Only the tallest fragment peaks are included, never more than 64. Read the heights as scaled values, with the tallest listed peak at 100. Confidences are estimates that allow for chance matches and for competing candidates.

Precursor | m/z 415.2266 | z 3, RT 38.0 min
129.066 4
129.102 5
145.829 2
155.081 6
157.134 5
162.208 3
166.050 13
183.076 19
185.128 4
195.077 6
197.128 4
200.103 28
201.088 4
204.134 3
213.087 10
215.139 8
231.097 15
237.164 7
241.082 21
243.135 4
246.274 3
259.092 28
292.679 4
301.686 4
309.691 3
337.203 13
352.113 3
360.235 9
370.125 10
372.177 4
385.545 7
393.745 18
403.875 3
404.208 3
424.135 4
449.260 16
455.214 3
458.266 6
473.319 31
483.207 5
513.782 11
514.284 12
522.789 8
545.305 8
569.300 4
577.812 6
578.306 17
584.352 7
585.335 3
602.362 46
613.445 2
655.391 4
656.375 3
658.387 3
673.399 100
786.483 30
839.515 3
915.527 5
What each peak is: 204.134 (y2 +GK), 360.235 (y3 +R), 473.319 (y4 +L), 237.164 (y4++), 602.362 (y5 +E), 301.686 (y5++), 673.399 (y6 +A), 337.203 (y6++), 786.483 (y7 +I), 393.745 (y7++), 915.527 (y8 +E), 458.266 (y8++), 522.789 (y9++ +E), 200.103 (b2 +AQ), 129.102 (y1-H2O), 584.352 (y5-H2O), 585.335 (y5-NH3), 292.679 (y5-H2O++), 655.391 (y6-H2O), 656.375 (y6-NH3), 449.260 (y8-H2O++), 513.782 (y9-H2O++), 577.812 (y10-H2O++), 578.306 (y10-NH3++), 183.076 (b2-NH3), 157.134 (int(IA-CO)), 185.128 (int(IA)), 201.088 (int(AE)), 215.139 (int(EI-CO)), 231.097 (int(EE-CO)), 241.082 (int(EE-H2O)), 243.135 (int(EI)), 259.092 (int(EE)), 372.177 (int(EEI)), 514.284 (y9-H2O++ 13C)
Likeliest peptide: AQEEIAELRGK 99%
Mods: none
Formula: C52H90N16O19
Monoisotopic mass: 1242.6568 Da
Cleavages seen: 8 of 10
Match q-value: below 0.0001
Residues the ladder does not order: A1-Q2, G10-K11

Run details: Sample source (organism): Trichoplusia ni. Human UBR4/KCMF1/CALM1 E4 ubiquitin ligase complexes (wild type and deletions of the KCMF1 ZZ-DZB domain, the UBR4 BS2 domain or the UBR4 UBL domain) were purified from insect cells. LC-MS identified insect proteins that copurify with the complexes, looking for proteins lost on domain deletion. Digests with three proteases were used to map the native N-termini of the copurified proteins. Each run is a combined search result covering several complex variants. Conditions of this sample: strain: High Five cells; material: purified recombinant human UBR4/KCMF1/CALM1 complex with copurified insect proteins; extract: HisTrap affinity and size-exclusion purification. For digestion, trypsin was used. Fragmentation: HCD; instrument: Orbitrap Exploris 480.